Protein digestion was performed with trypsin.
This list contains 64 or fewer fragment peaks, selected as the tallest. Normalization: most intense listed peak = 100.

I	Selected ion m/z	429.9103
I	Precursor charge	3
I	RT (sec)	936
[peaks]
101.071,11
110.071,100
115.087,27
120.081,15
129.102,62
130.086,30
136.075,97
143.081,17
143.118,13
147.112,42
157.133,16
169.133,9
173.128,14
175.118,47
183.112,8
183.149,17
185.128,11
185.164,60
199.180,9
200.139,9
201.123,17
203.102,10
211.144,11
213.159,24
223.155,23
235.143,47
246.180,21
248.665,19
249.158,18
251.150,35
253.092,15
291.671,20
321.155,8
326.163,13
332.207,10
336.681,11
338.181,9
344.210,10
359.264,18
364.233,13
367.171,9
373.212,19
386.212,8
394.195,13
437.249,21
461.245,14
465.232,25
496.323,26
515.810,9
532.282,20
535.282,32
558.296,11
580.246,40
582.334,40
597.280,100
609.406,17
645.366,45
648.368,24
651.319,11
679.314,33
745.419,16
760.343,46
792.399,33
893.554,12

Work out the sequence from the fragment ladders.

With a charge of 3+, the precursor at m/z 429.9103 amounts to 1286.709 Da as a neutral molecule.

From a start of water plus a proton (19.018), the y ions read from the C-terminal end:
y1 147.112: +128.094 = K
y2 246.180: +99.068 = V
y3 359.264: +113.084 = L/I
y4 496.323: +137.059 = H
y5 609.406: +113.083 = L/I
y ion 893.554: +284.148 = perhaps Q + R (order unknown)
Taking the last y ion from MH+ leaves 394.16 = residues left unassigned

b series read N-terminus first; origin at a proton (1.007):
b2 143.081: +142.074 = maybe A + A
b ion 580.246: +437.165 = residues left unassigned
b ion 679.314: +99.068 = V
b ion 792.399: +113.085 = L/I

Given the precursor mass, the b ion at 143.081 and the y ion at 893.554 break bonds that are 252.09 apart: perhaps D + H (order unknown)
Given the precursor mass, the b ion at 580.246 and the y ion at 893.554 break bonds that are 185.08 apart: perhaps A + N, or G + Q (order unknown)

Together the steps give [142.074][252.09][185.08]VLHLVK, with each open stretch written as its mass. Any L could be I.

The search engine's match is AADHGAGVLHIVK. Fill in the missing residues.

142.074: AA, 142.074 by calculation
252.09: DH, 252.086 by calculation
185.08: GAG, 185.080 by calculation
The whole peptide comes to 1286.710 Da, against 1286.709 measured.

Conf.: confident, 99%
Explained peaks: 110.071 is imm. H; 129.102 is y1-H2O; 147.112 is y1; 580.246 is b7; 792.399 is b9; 679.314 is b8; 130.086 is y1-NH3; 115.087 is a2; 496.323 is y4; 465.232 is b10(2+); 246.180 is y2; 248.665 is y4(2+); 359.264 is y3; 609.406 is y5; 143.081 is b2; 364.233 is internal LHI; 893.554 is y9; 651.319 is a8; 344.210 is y10(3+); 515.810 is y10(2+)